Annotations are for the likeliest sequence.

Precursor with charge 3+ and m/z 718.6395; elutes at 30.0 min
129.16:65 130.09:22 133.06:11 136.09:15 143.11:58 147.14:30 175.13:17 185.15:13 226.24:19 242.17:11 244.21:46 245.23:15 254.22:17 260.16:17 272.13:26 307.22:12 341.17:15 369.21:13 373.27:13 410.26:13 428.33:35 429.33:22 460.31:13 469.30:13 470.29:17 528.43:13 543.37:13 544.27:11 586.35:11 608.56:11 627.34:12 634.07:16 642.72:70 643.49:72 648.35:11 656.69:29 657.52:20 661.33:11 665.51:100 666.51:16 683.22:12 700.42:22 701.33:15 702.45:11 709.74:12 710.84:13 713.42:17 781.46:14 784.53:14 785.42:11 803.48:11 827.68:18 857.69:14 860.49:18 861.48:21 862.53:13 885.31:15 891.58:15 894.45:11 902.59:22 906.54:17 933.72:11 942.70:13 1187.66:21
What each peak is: [(147.14, "y1 +K"), (260.16, "y2 +L"), (373.27, "y3 +L"), (586.35, "y5 +VN"), (906.54, "y7 +C(cam)C(cam)"), (827.68, "y14²⁺"), (885.31, "y15²⁺ +D"), (272.13, "b2 +C(pyrocam)K"), (891.58, "b15²⁺"), (129.16, "y1-H2O"), (469.30, "y4-H2O"), (254.22, "b2-H2O"), (369.21, "b3-NH3"), (244.21, "a2"), (242.17, "y2-H2O or b4-H2O²⁺"), (470.29, "y4-NH3 or b12³⁺")]
Putative peptide: C(pyrocam)KNDSEC(cam)GADKC(cam)C(cam)VNLLK
Est. probability: 75%
Alternatives: none of these (25%)
Measured neutral mass: 2152.897 Da

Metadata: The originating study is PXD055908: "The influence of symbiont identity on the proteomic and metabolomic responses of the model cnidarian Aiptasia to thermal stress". Derived from Exaiptasia diaphana. The sample: material: host tissue fraction (symbionts removed). The peptides result from digestion with trypsin. These are HCD spectra acquired on Orbitrap Fusion Lumos. Fragment tolerance: 0.5 m/z.